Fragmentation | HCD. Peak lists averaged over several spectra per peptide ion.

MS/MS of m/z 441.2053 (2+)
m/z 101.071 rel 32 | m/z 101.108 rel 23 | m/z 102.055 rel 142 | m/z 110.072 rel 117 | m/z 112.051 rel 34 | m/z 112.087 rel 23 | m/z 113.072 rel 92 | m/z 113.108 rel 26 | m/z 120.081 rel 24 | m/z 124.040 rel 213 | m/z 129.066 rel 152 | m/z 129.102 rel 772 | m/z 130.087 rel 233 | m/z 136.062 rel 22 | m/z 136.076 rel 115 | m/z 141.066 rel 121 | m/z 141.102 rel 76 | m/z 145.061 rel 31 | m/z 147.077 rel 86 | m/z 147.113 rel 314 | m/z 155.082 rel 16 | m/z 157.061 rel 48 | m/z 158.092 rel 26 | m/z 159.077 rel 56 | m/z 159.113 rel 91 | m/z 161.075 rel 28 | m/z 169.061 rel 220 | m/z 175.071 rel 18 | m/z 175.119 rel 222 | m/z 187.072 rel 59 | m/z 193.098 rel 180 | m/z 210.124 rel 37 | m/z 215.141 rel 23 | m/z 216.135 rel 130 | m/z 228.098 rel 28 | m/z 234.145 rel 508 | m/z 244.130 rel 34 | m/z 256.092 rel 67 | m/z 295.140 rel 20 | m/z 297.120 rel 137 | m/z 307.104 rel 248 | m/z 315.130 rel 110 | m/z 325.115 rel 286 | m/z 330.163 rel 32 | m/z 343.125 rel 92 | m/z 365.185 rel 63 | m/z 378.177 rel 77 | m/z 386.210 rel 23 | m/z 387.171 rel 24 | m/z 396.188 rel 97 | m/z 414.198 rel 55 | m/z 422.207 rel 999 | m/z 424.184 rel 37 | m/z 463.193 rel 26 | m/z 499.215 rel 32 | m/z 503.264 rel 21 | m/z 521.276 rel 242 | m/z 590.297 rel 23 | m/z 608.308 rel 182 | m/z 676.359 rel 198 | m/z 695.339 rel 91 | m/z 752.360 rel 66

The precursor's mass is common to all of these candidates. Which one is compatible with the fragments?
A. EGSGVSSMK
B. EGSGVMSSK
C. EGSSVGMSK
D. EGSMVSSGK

EGSSVGMSK, choice C. The number of matched b and y ions is 6 for A, 6 for B, 9 for C and 5 for D.

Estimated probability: 0.99
Fragment matches:
101.11 Imm-K
102.06 a1
129.10 y1-18
130.09 y1-17
145.06 int GS
147.08 int SS-28
147.11 y1
157.06 int SS-18
159.08 a2
169.06 b2-18
175.07 int SS
187.07 b2
216.14 y2-18
234.15 y2
244.13 int SVG
256.09 b3-18
343.13 b4-18
365.19 y3
422.21 y4
499.22 b6-18
503.26 y5-18
521.28 y5
590.30 y6-18
608.31 y6
695.34 y7
752.36 y8